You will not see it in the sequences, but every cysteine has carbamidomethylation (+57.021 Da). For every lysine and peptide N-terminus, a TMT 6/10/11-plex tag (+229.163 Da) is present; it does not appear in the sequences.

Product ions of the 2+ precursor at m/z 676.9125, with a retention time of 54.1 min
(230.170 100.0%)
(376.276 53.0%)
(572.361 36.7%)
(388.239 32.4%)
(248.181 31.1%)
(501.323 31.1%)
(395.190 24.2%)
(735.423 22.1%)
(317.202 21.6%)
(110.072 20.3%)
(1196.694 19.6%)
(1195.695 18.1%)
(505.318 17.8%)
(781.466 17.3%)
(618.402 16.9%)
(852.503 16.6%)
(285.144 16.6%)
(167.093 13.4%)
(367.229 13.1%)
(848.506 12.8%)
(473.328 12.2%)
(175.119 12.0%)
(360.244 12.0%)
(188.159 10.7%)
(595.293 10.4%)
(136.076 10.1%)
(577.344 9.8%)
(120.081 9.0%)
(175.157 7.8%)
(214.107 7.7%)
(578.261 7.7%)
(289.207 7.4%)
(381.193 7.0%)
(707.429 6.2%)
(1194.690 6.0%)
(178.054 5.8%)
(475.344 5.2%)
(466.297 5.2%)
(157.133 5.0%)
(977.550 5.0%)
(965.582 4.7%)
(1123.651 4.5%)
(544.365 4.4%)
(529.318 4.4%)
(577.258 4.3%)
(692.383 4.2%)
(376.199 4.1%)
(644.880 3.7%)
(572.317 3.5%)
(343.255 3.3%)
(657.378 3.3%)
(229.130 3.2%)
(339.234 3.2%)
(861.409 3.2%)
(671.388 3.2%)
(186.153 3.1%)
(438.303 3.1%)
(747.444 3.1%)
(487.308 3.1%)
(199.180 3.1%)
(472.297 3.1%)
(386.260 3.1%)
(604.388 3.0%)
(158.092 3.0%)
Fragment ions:
376.276	y1 +K
505.318	y2 +E
618.402	y3 +L
781.466	y4 +Y
852.503	y5 +A
965.582	y6 +L
317.202	b1 +S
388.239	b2 +A
501.323	b3 +L
572.361	b4 +A
735.423	b5 +Y
848.506	b6 +L
977.550	b7 +E
487.308	y2-18
289.207	a1
360.244	a2
473.328	a3
544.365	a4
707.429	a5
136.076	imm(Y)
230.170	tag ion
Candidate sequences:
* SALAYLEK (prob. 99%)
Elemental formula: C57[13C]8H107N11[15N]2O17; Explained intensity: 57%

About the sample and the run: Proteolysis: trypsin.